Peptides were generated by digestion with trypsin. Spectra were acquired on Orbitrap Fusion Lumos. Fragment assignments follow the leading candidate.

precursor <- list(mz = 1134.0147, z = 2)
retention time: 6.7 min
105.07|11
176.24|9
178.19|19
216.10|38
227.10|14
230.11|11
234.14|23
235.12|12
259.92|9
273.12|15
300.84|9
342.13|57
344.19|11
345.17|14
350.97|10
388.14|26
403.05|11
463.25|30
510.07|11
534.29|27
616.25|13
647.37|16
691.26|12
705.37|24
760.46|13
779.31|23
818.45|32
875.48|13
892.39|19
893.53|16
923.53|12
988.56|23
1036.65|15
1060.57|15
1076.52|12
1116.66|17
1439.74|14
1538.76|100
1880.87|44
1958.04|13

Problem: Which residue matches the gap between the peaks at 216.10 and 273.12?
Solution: Observed 57.02, residue mass 57.02, matched to glycine (G).

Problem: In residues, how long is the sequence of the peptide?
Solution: Its length is 20 residues.

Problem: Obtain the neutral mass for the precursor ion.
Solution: A neutral mass of 2266.015 Da follows from (m/z − 1.00728) × 2.

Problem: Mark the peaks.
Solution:
234.14: y2 +SK
463.25: y4 +TQ
534.29: y5 +A
647.37: y6 +L
760.46: y7 +L
923.53: y8 +Y
1060.57: y9 +H
1538.76: y13
216.10: b2 +SQ
273.12: b3 +G
388.14: b4 +D
344.19: y3-H2O
345.17: y3-NH3
227.10: int. PE
230.11: int. TQ
235.12: int. PH
342.13: int. DPE
779.31: int. PHDEHY

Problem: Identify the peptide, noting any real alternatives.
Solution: SQGDPEDPHDEHYLLATQSK
Estimated confidence: confident